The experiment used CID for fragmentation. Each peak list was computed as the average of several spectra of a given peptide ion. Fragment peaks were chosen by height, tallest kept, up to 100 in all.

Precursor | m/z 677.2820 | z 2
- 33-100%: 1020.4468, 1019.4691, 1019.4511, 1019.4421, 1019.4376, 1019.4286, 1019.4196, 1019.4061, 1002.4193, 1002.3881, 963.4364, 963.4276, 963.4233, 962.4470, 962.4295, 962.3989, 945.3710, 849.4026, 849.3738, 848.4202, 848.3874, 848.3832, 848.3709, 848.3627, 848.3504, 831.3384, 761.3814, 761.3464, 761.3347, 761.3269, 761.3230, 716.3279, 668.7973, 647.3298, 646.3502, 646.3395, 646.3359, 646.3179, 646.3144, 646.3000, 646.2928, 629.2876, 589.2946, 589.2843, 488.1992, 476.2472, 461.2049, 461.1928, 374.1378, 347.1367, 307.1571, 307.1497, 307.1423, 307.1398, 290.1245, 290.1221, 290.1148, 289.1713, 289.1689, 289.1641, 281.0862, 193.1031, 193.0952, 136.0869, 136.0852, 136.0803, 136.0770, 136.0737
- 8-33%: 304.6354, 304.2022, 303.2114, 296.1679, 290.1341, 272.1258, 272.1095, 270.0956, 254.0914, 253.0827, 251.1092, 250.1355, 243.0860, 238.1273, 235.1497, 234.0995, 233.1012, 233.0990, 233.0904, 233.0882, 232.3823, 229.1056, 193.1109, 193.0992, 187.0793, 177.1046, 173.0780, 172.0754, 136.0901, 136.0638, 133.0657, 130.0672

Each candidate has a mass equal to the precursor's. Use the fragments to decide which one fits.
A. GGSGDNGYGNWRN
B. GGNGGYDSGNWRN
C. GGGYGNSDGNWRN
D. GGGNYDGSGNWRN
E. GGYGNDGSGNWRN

C. Count the b and y ions that match: 5 for A, 5 for B, 9 for C, 5 for D and 5 for E.

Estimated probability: 99%
Interpreted peaks:
133.0657 y1
136.0770 immonium Y
172.0754 b3
272.1258 y2-NH3
289.1641 y2
374.1378 b5-H2O
488.1992 b6-H2O
589.2843 y4
629.2876 y5-NH3
646.3000 y5
761.3347 y6
831.3384 y7-NH3
848.3627 y7
945.3710 y8-NH3
962.3989 y8
1002.3881 y9-NH3
1019.4286 y9